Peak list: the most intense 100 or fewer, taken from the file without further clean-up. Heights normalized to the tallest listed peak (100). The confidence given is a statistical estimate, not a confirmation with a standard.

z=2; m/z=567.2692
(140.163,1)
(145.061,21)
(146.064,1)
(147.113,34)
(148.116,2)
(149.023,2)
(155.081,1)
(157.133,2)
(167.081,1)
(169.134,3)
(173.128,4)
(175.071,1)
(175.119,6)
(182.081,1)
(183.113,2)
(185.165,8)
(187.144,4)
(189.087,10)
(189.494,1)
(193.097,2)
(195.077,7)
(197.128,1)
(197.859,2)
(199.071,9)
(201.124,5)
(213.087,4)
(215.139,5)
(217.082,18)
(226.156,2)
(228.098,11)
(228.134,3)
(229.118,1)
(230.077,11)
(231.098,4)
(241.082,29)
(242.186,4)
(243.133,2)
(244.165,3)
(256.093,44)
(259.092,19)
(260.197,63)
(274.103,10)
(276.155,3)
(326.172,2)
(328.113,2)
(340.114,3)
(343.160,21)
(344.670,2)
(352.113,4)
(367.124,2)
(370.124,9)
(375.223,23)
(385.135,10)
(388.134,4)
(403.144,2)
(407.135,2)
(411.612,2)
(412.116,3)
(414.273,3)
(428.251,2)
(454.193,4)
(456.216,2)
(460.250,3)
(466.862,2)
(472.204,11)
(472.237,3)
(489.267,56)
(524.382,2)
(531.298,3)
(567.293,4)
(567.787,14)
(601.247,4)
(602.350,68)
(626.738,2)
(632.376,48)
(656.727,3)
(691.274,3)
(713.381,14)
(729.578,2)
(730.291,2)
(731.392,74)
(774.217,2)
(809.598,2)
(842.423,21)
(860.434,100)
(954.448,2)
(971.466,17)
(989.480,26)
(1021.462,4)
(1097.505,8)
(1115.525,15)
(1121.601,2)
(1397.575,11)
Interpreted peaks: y(1) (147.11); y(2) (260.20); y(3) (375.22); y(4) (489.27); y(5) (602.35); y(6) (731.39); y(7) (860.43); y(8) (989.48); b(2) (145.06); b(3) (274.10); b(4) (403.14); y(2)-18 (242.19); y(4)-17 (472.24); y(6)-18 (713.38); y(7)-18 (842.42); y(8)-18 (971.47); b(3)-18 (256.09); b(4)-18 (385.14); int(SE-28) (189.09); int(SE-18) (199.07); int(DI-28) (201.12); int(EL-28) (215.14); int(SE) (217.08); int(LN) (228.13); int(DI) (229.12); int(ND) (230.08); int(EE-28) (231.10); int(EE-18) (241.08); int(EL) (243.13); int(EE) (259.09); int(LND) (343.16); int(EEE-18) (370.12); int(EEE) (388.13); int(ELND) (472.20); b(2) M+1 (146.06); y(1) M+1 (148.12)
Proposed peptide: GSEEELNDIK [firm]
Chemical formula: C46H76N12O21
Share of listed intensity explained: 76%
Bond coverage: 8 of 9
Source protein: DnaJ homolog subfamily C member 9 (Dnajc9, Q91WN1)
Position in protein: 122-131
Neutral mass: 1132.524 Da

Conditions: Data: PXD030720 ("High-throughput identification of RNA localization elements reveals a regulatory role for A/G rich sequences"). Sampled organism(s): Mus musculus. Sample conditions: material: RNA pull-down eluate from differentiated neuronal cell lysate; extract: desthiobiotinylated RNA affinity purification. The peptides come from proteins digested with trypsin. These spectra were measured on Q Exactive HF. Note that fragments of known charge are reported as if singly charged.